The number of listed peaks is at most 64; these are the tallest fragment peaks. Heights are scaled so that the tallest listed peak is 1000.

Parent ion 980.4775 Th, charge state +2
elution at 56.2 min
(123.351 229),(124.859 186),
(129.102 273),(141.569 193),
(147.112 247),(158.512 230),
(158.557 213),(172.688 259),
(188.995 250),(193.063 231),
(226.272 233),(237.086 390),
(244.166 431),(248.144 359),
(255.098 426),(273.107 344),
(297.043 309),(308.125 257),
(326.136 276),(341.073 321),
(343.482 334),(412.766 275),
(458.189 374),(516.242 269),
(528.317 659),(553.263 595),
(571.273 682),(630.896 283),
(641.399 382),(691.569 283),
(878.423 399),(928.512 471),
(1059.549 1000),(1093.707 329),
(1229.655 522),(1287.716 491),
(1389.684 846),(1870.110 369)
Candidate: [Acetyl]-ETANLC[Carbamidomethyl]GIMASELGLNPK (prob. 0.90)
Chemical formula: C82H138N22O29S2
Calculated monoisotopic mass: 1958.9441 Da
Precursor error: -1.9 ppm
Share of listed intensity explained: 53%
From protein: Ribonuclease Y (rny, A0A2M8TSH2)
Residues: 334-351
Neutral mass: 1958.940 Da
Assigned peaks: y1 (147.112); y2 (244.166); y5 (528.317); y6 (641.399); y9 (928.512); y10 (1059.549); y12 (1229.655); y13 (1389.684); b2 (273.107); b4 (458.189); b5 (571.273); y1-18 (129.102); b2-18 (255.098); b3-18 (326.136); b5-18 (553.263)

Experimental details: Sample source (organism): Prevotella intermedia ATCC 25611 = DSM 20706. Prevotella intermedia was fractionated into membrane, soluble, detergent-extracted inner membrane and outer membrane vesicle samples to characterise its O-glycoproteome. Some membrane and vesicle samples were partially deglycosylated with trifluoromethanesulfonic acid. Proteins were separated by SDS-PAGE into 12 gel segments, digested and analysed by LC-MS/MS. Conditions of this sample: strain: ATCC 25611. Proteins were digested with trypsin. MS used: Orbitrap Fusion Lumos.